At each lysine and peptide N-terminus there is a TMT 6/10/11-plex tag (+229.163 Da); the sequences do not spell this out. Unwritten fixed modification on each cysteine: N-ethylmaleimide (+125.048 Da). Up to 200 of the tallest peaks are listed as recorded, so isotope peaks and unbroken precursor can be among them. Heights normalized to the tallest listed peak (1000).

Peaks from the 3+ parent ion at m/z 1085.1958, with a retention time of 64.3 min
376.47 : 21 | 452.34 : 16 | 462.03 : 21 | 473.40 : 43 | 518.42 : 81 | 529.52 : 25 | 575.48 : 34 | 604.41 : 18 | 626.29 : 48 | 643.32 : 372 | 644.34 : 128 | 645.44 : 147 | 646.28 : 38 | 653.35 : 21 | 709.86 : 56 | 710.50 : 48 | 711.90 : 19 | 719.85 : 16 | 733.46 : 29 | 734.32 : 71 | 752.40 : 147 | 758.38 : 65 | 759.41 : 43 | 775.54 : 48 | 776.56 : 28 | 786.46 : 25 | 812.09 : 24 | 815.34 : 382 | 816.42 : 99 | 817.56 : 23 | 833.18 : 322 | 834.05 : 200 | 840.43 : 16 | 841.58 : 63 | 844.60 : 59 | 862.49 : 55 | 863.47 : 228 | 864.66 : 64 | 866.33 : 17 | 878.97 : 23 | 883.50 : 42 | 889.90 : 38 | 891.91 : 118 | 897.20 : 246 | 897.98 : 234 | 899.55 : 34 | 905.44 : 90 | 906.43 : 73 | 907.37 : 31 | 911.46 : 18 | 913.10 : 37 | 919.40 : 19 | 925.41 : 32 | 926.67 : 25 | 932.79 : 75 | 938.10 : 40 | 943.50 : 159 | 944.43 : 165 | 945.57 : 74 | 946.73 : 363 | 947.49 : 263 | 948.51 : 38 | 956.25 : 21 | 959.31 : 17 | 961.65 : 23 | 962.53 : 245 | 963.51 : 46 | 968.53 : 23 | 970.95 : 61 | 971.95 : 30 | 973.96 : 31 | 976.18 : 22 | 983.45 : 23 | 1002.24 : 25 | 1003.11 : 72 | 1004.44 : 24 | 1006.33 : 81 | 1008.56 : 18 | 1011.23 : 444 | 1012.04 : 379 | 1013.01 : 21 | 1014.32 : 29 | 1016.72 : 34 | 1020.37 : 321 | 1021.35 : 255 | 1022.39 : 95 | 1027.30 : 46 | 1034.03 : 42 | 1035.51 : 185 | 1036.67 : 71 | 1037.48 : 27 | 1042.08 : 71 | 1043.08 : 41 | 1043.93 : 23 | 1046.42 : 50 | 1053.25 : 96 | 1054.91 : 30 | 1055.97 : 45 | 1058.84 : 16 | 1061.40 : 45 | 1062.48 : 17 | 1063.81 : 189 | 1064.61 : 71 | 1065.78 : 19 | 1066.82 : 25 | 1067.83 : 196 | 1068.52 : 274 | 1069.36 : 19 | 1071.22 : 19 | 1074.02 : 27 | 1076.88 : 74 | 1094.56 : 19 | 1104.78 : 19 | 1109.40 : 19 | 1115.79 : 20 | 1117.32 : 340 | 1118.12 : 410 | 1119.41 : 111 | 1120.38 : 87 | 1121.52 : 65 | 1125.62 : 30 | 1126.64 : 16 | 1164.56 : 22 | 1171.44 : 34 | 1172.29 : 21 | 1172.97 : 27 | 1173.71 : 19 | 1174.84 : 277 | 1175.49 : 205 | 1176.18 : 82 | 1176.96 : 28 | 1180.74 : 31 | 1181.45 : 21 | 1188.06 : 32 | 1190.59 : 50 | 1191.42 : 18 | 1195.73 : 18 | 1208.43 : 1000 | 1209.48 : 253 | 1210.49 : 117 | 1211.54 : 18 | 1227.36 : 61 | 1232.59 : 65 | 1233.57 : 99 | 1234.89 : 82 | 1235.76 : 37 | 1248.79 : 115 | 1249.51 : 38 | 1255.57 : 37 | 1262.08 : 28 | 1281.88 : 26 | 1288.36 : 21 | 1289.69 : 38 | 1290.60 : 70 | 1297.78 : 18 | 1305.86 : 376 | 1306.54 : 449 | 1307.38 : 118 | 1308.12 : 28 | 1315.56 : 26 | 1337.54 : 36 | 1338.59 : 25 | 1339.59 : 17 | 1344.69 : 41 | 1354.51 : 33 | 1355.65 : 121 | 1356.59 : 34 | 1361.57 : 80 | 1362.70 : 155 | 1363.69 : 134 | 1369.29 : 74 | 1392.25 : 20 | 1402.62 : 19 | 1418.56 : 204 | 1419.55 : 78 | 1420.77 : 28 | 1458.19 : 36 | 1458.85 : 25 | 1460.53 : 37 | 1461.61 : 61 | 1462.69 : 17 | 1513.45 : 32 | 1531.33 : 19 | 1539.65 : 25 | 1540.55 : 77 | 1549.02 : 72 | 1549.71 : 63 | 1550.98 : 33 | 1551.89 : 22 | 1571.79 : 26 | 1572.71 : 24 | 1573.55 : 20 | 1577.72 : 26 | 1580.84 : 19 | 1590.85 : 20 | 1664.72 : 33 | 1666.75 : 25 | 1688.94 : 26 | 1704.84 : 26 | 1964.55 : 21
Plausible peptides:
- KEVEETDEMDQVELVDFDPNQER as its M+1 isotope (leaning, 65%)
- KEVEETDEMDQ[Deamidated]VELVDFDPNQER (doubtful, 5%)
Precursor neutral mass: 3252.566 Da (M+1 peak)
Peak labels for the first candidate: 643.32 [y_5], 758.38 [y_6], 905.44 [y_7], 1020.37 [y_8], 1119.41 [y_9], 1232.59 [y_10], 1361.57 [y_11], 1460.53 [y_12], 815.34 [b_3], 944.43 [b_4], 1289.69 [b_7], 645.44 [b_7^2], 1418.56 [b_8], 1549.71 [b_9], 1664.72 [b_10], 833.18 [b_10^2], 897.20 [b_11^2], 946.73 [b_12^2], 1011.23 [b_13^2], 1067.83 [b_14^2], 1117.32 [b_15^2], 1305.86 [b_18^2], 1174.84 [b_16^2 or b_6], 644.34 [y_5 iso1], 816.42 [b_3 iso1], 945.57 [b_4 iso1], 1021.35 [y_8 iso1], 1120.38 [y_9 iso1], 1419.55 [b_8 iso1]

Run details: Source organism: Mus musculus. Protein digestion was performed with trypsin. Instrument: LTQ Orbitrap Velos; fragmentation: CID. MS2 resolution: low (0.5 m/z tolerance).